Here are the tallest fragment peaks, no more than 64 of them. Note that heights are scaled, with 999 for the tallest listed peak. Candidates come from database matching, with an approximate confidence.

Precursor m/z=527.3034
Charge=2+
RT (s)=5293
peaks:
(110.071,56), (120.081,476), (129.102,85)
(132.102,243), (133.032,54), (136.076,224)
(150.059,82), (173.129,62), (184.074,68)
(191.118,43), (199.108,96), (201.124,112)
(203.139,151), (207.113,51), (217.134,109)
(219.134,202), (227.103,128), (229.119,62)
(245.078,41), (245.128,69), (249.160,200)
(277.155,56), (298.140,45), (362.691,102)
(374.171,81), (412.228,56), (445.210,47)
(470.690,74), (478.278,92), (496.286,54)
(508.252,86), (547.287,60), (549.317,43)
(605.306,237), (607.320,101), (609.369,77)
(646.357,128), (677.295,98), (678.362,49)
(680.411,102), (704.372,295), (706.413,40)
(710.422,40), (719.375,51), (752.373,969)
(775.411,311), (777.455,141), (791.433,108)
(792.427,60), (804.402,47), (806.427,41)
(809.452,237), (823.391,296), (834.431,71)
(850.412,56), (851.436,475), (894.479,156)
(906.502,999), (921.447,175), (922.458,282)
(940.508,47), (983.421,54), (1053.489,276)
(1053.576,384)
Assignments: 132.102: y1 +L; 706.413: y6; 777.455: y7 +A; 940.508: y8 +Y; 277.155: b2 +IY; 412.228: b7 2+; 249.160: a2; 120.081: Imm-F; 136.076: Imm-Y
Match: IYAAFKEVL (0.99)
Mods: none
Elemental formula: C52H80N10O13
Explained intensity: 15%
Backbone bonds with an ion: 5 of 8
Species: Homo sapiens
Likely also present: FPEALGHVAL (2+), giving 203.139: y2; 245.128: b2; 374.171: b3; 445.210: b4; 496.286: y5; 609.369: y6; 680.411: y7; 752.373: b7; 809.452: y8; 851.436: b8; 906.502: y9

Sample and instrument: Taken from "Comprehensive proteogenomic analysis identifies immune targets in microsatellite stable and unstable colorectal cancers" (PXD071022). This one is from Homo sapiens. Sample details: material: primary tumor tissue (large intestine); clinical group: colorectal adenocarcinoma; extract: HLA class I peptides (W6/32 immunoprecipitation). There was no protease digestion in this experiment. Spectra were acquired on Orbitrap Ascend.